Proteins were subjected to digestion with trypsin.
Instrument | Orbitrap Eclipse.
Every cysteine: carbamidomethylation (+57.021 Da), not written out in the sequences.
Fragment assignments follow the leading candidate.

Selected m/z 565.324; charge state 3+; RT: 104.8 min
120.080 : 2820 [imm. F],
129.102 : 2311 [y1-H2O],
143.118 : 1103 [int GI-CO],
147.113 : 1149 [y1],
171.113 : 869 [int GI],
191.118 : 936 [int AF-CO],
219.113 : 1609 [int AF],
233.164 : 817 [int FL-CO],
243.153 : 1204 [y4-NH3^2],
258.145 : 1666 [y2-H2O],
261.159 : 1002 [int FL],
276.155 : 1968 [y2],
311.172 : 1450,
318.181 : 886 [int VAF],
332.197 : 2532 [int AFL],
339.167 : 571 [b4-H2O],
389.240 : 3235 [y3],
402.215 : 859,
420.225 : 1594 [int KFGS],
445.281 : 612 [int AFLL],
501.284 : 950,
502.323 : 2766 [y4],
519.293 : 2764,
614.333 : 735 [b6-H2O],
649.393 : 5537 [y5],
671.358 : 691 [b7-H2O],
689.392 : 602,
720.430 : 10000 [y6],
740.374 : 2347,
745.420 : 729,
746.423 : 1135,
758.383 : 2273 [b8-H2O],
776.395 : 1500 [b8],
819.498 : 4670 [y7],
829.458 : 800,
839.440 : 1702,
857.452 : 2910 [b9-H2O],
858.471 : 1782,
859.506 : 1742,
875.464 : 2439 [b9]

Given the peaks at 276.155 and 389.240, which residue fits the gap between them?
Observed 113.085, residue mass 113.084, matched to leucine or isoleucine (L/I).

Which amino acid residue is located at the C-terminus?
K, lysine.

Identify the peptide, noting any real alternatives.
EGGIKFGSVVAFLLEK [0.99]

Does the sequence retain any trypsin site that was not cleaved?
Number missed: 1, directly after K5.